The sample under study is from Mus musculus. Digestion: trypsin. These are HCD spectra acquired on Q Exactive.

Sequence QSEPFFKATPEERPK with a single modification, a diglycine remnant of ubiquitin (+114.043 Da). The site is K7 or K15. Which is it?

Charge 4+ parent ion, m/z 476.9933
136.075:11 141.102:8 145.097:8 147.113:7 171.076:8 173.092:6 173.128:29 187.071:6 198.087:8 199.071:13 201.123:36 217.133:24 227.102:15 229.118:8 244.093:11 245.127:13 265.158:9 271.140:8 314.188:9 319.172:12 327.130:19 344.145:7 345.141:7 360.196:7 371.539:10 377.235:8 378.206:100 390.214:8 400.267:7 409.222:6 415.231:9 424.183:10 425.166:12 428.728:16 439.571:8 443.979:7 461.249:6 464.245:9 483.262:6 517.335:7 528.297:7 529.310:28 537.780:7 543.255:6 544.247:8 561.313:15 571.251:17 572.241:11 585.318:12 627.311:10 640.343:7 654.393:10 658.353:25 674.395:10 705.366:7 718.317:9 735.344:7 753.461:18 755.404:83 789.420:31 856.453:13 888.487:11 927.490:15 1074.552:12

The modification lies on K7, hence QSEPFFK(+114.04)ATPEERPK. y6^2+ at 378.206, y4 at 529.310 and y6 at 755.404 will fit K7 but will not fit K15.

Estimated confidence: 0.99
Fragment matches: 145.10 -> internal AT-CO; 147.11 -> y1; 173.09 -> internal AT; 198.09 -> b2-H2O; 199.07 -> b2-NH3; 217.13 -> internal PF-CO; 227.10 -> internal EP; 245.13 -> internal PF; 265.16 -> y4^2+; 327.13 -> b3-H2O; 345.14 -> b3; 378.21 -> y6^2+; 390.21 -> internal FK(+114.04); 400.27 -> y3; 415.23 -> internal K(+114.04)AT; 424.18 -> b4-H2O; 425.17 -> b4-NH3; 428.73 -> y7^2+; 439.57 -> y10^3+; 461.25 -> internal FK(+114.04)A; 464.25 -> y8^2+; 529.31 -> y4; 571.25 -> b5-H2O; 572.24 -> b5-NH3; 585.32 -> y9^2+; 640.34 -> y5-H2O; 658.35 -> y5; 718.32 -> b6-H2O; 755.40 -> y6; 856.45 -> y7; 927.49 -> y8